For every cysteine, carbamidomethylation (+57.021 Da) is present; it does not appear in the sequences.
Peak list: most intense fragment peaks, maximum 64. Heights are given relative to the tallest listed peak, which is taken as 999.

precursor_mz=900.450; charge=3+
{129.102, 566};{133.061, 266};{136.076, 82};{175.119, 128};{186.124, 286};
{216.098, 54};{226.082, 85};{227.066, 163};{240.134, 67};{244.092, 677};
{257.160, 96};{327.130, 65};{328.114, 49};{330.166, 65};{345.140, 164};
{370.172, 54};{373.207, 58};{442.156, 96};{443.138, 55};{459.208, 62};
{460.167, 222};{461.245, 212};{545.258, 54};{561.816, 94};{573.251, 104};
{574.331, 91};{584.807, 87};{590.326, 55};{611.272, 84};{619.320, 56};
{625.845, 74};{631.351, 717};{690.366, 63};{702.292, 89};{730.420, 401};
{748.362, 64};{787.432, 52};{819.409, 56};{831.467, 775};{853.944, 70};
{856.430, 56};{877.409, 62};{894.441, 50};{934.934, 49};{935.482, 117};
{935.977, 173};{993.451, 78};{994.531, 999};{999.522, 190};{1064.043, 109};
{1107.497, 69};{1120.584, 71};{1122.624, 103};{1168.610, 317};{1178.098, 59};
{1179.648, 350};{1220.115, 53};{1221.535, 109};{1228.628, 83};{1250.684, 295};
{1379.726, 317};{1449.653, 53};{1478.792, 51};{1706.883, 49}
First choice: DQTDLEKYNNVEAGKYTVGLGQTR
Estimated confidence: 99%
PTMs: none; Elemental formula: C115H183N33O42; Monoisotopic mass: 2698.3198 Da; Intensity explained: 83%; Species: Homo sapiens; Precursor neutral mass: 2698.328 Da; Stretches of unproven order: D1-Q2, G21-T23
Identified fragments: 136.076 (Y immonium), 175.119 (y1), 186.124 (internal GK), 216.098 (a2), 226.082 (b2-H2O), 227.066 (b2-NH3), 244.092 (b2), 257.160 (internal AGK), 327.130 (b3-H2O), 328.114 (b3-NH3), 330.166 (internal TDL), 345.140 (b3), 442.156 (b4-H2O), 443.138 (b4-NH3), 459.208 (internal TDLE), 460.167 (b4), 461.245 (y4), 545.258 (a5), 561.816 (y10++), 573.251 (b5), 574.331 (y5), 590.326 (y11++), 611.272 (b10++), 625.845 (y12++), 631.351 (y6), 690.366 (y13++), 702.292 (b6), 730.420 (y7), 831.467 (y8), 853.944 (y16++), 894.441 (p-H2O+++), 934.934 (b16++), 935.482 (y17++), 935.977 (y17++ isotope), 993.451 (b8), 994.531 (y9), 999.522 (y18++), 1064.043 (y19++), 1107.497 (b9), 1120.584 (y20++), 1122.624 (y10), 1178.098 (y21++), 1179.648 (y11), 1220.115 (y22-NH3++), 1221.535 (b10), 1228.628 (y22++), 1250.684 (y12), 1379.726 (y13), 1449.653 (b12), 1478.792 (y14), 1706.883 (y16)

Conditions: The material is from Homo sapiens. Sample details: clinical group: histologically normal; time: fetal; material: liver; extract: basic reversed-phase peptide fractionation; method: basic reversed-phase fractionation, LTQ Orbitrap Elite; fraction: 20. Fragmentation method: HCD.